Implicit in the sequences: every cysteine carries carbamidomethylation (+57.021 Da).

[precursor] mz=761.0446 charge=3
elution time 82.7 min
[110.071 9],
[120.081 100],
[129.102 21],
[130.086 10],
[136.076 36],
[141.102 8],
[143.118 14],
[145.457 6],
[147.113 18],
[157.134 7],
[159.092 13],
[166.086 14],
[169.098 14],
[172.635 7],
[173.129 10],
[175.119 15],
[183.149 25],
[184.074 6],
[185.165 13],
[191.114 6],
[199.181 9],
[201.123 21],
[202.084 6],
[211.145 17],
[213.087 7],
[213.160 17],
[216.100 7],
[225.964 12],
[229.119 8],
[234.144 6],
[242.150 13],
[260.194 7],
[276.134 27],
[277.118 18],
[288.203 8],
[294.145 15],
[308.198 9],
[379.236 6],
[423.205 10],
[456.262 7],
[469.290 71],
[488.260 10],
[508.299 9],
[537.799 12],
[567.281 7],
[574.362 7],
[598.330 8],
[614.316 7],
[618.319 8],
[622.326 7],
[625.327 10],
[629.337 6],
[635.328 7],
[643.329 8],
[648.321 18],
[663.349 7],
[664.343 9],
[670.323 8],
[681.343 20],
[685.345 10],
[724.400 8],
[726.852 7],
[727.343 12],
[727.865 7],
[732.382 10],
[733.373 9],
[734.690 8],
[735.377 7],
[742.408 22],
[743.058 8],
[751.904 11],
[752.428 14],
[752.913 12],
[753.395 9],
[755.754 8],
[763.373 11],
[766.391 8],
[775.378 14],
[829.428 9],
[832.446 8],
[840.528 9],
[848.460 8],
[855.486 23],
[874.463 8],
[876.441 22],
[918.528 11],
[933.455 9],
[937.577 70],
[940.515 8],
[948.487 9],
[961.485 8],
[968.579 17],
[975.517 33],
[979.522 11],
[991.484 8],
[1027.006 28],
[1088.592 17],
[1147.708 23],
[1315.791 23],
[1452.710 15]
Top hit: LPPPGDDALVLM[+15.9949]CGPPPMIQF [very strong, 99%]
Mods: oxidation on M12
Monoisotopic mass: 2280.0993 Da
Mass error: +5.6 ppm
Cleavages seen: 11 of 20
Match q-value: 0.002
Precursor neutral mass: 2280.112 Da
Cleavage: one end was not made by the enzyme
Residues whose order the peaks leave open: L1-P2, P4-A8, M12-G14, P17-I19
Marked peaks: imm(F) 120.081, y1 166.086, a2 183.149, b2 211.145, y2-H2O 276.134, y2-NH3 277.118, y2 294.145, b3 308.198, internal-PPPM 423.205, y5 635.328, y6 732.382, b8 763.373, y7 829.428, a9 848.460, b9 876.441, b10 975.517, b11 1088.592, b14 1452.710

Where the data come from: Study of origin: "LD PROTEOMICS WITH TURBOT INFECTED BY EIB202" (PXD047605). Taxon: Scophthalmus maximus. Experimental condition: material: liver lipid droplets; time: 48 hours post-injection; treatment: PBS injection (control). Digestion: trypsin. MS2 spectra: HCD, acquired on Q Exactive HF.